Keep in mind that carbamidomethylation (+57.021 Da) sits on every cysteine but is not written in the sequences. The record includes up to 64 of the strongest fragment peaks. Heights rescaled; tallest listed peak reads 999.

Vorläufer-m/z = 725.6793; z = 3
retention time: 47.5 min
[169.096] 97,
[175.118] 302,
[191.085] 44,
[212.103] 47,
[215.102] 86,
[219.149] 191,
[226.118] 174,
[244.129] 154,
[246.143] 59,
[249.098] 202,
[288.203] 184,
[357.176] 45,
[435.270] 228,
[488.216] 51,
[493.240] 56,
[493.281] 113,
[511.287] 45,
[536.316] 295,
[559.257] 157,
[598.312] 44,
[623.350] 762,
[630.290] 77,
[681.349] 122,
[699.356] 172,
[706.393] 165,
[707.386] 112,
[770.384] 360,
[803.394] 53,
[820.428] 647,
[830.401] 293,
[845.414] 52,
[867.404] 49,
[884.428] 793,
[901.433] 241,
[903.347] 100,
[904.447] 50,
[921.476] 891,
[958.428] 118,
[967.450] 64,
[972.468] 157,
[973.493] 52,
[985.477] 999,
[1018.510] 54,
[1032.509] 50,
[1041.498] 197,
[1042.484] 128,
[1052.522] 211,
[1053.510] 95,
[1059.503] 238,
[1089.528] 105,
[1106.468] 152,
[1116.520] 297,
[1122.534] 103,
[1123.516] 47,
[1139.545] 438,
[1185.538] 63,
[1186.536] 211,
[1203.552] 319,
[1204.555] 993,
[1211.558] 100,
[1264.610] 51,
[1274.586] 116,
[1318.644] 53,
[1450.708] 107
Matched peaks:
| m/z | ion |
|---|---|
| 175.118 | y1 +R |
| 288.203 | y2 +L |
| 435.270 | y3 +F |
| 536.316 | y4 +T |
| 623.350 | y5 +S |
| 770.384 | y6 +M[Oxidation] |
| 884.428 | y7 +N |
| 985.477 | y8 +T |
| 493.240 | y8^2 |
| 1116.520 | y9 +M |
| 1203.552 | y10 +S |
| 1274.586 | y11 +A |
| 215.102 | b2 +VD |
| 511.287 | b5 +KPA |
| 598.312 | b6 +S |
| 699.356 | b7 +T |
| 830.401 | b8 +M |
| 901.433 | b9 +A |
| 972.468 | b10 +A |
| 1059.503 | b11 +S |
| 820.428 | y7-CH4SO |
| 867.404 | y7-NH3 |
| 921.476 | y8-CH4SO |
| 967.450 | y8-H2O |
| 1052.522 | y9-CH4SO |
| 1139.545 | y10-CH4SO |
| 1185.538 | y10-H2O |
| 1186.536 | y10-NH3 |
| 493.281 | b5-H2O |
| 681.349 | b7-H2O |
| 1041.498 | b11-H2O |
| 1042.484 | b11-NH3 |
| 169.096 | PA internal |
| 244.129 | DK internal |
| 357.176 | PAST internal |
| 488.216 | PASTM internal |
Candidates, best first:
- VDKPASTMAASMTNM[Oxidation]STFLR - 0.99
Chemical formula: C90H151N25O31S3 | Precursor error: -0.4 ppm | Backbone bonds with an ion: 16 of 19 | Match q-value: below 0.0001 | Source protein: Phosphoketolase (SMACR_06396, A0A8S8ZI62) | Order not fixed by the main ion series: V1-D2, K3-A5

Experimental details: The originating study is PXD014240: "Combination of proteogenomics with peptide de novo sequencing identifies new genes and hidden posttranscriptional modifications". Source organism: Sordaria macrospora. Sample conditions: strain: R19027 (wild type); genotype: wild type; genome: PRJNA391581; material: mycelium; time: 7 days; medium: BMM liquid medium; method: trypsin digestion, pH 8. Protease used: trypsin.